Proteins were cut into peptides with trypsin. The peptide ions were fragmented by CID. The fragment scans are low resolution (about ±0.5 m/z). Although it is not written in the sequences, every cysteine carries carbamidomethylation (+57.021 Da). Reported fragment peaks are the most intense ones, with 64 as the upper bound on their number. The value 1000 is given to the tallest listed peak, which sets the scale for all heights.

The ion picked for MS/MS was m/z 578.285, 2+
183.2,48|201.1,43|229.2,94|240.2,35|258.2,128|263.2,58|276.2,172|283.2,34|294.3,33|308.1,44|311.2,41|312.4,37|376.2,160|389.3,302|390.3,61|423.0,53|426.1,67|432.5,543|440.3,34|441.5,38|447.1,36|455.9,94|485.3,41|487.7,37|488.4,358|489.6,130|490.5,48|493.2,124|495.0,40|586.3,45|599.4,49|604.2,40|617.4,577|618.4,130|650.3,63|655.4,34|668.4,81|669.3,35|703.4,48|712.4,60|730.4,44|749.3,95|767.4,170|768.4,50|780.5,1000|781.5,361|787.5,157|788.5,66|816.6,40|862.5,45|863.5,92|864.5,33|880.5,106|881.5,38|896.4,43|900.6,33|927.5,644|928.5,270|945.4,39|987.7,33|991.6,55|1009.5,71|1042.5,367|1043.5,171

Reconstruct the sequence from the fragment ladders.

A neutral mass of 1154.555 Da follows from the precursor at m/z 578.285 with charge 2+.

In the y series, reading runs from the C-terminus and begins at water plus a proton (19.018):
y2 276.2: +257.2 = a gap that fits A + W, or C(+57.02) + P, or E + K/Q, or R + T (order open)
y3 389.3: +113.1 = L/I
y4 488.4: +99.1 = V
y5 617.4: +129.0 = E
y6 780.5: +163.1 = Y
y7 927.5: +147.0 = perhaps F, or M(+15.99)
y8 1042.5: +115.0 = D
Last y -> MH+ (whole peptide): 113.1 = L/I

b series, N-terminal residue first, counted from a proton (1.007):
b2 229.2: +228.2 = a gap that fits D + L/I, or E + V, or M + P, or N + N (order open)
b3 376.2: +147.0 = perhaps F, or M(+15.99)
b5 668.4: +292.2 = a gap that fits E + Y (order open)
b6 767.4: +99.0 = V
b7 880.5: +113.1 = L/I
b8 1009.5: +129.0 = E
From the final b ion to the whole peptide (MH+ minus water): 128.1 = K/Q

That gives LD<gap 147.0>YEVLE(K/Q); these steps do not settle the rest. L stands for leucine or isoleucine, which have the same mass.

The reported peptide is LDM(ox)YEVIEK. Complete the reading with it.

147.0 Da is M(ox), whose residues add up to 147.035.
Total: 1154.553 Da calculated, 1154.555 Da from the precursor.

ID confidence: 99%
Peak labels: 780.5 (y6+); 927.5 (y7+); 617.4 (y5+); 1042.5 (y8+); 781.5 (y6+ M+1); 488.4 (y4+); 389.3 (y3+); 928.5 (y7+ M+1); 276.2 (y2+); 1043.5 (y8+ M+1); 767.4 (b6+); 376.2 (b3+); 489.6 (y4+ M+1); 618.4 (y5+ M+1); 258.2 (y2-H2O+); 880.5 (b7+); 749.3 (b6-H2O+); 229.2 (b2+); 863.5 (b7-NH3+); 668.4 (b5+); 1009.5 (b8+); 650.3 (b5-H2O+); 390.3 (y3+ M+1); 991.6 (b8-H2O+); 768.4 (b6+ M+1); 599.4 (y5-H2O+); 862.5 (b7-H2O+); 201.1 (a2+); 881.5 (b7+ M+1); 669.3 (b5+ M+1); 864.5 (b7-NH3+ M+1)